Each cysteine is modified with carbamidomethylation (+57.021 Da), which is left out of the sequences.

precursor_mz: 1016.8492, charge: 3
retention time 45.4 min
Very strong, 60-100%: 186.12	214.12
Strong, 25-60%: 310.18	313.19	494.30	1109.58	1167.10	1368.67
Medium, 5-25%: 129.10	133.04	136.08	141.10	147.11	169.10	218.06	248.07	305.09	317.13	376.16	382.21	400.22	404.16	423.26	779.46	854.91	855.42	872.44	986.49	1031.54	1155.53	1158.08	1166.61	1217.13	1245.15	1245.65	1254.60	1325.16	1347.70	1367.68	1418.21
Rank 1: NVVSCGVN[Deamidated]GVTTELNRPINEDATIALYK
ID confidence: fairly confident, 90%
Chemical formula: C130H214N36O46S; Calculated monoisotopic mass: 3047.5234 Da; Error: +0.8 ppm; Backbone bonds with an ion: 13 of 27; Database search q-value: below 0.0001; Organism: Prevotella intermedia; Order not fixed by the main ion series: N1-V2, G6-V7, G9-V10, T11-R16, P17-D21, A22-I24
Annotated peaks: 129.10 y1-H2O; 133.04 immonium C(cam); 136.08 immonium Y; 147.11 y1; 186.12 a2; 214.12 b2; 218.06 int CG; 248.07 int SC; 305.09 int SCG; 310.18 y2; 313.19 b3; 317.13 int CGV; 382.21 b4-H2O; 400.22 b4; 404.16 int VSCG; 423.26 y3; 494.30 y4; 779.46 y7; 1031.54 y18^2+; 1109.58 y20^2+; 1167.10 y21^2+; 1245.15 y23^2+; 1245.65 y23^2+ iso1; 1325.16 y24^2+; 1347.70 y12; 1368.67 y25^2+; 1418.21 y26^2+

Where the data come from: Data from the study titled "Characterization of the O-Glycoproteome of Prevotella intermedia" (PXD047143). Organism of origin: Prevotella intermedia ATCC 25611 = DSM 20706. Sample details: strain: ATCC 25611. Protein cleavage by trypsin. The measurements were made on Orbitrap Fusion Lumos.